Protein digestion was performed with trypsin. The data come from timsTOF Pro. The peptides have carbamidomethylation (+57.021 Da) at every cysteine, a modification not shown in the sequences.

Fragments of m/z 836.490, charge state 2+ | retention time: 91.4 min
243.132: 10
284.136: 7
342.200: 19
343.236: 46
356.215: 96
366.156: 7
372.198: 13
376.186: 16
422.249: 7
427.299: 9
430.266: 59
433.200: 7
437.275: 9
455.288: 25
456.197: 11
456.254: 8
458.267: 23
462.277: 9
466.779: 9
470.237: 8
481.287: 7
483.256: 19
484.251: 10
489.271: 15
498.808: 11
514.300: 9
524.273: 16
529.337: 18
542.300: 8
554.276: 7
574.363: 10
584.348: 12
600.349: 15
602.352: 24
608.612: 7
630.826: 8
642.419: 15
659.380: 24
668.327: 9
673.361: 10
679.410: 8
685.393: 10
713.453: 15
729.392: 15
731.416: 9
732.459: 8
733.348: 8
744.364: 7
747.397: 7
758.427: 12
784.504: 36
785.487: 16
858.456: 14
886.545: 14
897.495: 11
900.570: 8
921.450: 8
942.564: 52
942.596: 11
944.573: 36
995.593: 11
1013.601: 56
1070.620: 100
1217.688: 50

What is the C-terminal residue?
Lysine, K.

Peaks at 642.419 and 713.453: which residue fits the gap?
The gap equals 71.034 and corresponds to alanine (A), which has a residue mass of 71.037.

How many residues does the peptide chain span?
Residues: 17.

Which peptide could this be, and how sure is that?
LLEVFGAGTAALVSPVK
Confidence in the match: very strong

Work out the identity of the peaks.
343.236 y3, 430.266 y4, 529.337 y5, 642.419 y6, 713.453 y7, 784.504 y8, 942.564 y10, 1013.601 y11, 1070.620 y12, 1217.688 y13, 356.215 b3, 455.288 b4, 602.352 b5, 659.380 b6, 995.593 y11-18, 600.349 y13-18^2+, 437.275 b4-18, 584.348 b5-18, 574.363 a5, 243.132 int. LE, 342.200 int. LEV, 376.186 int. EVF, 489.271 int. LEVF

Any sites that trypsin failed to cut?
No.

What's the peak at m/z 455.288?
The ion observed at m/z 455.288 is b4. It represents the first 4 residues (LLEV), charge 1+.

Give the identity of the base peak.
At m/z 1070.620: y12, corresponding to the last 12 residues (GAGTAALVSPVK), charge 1+.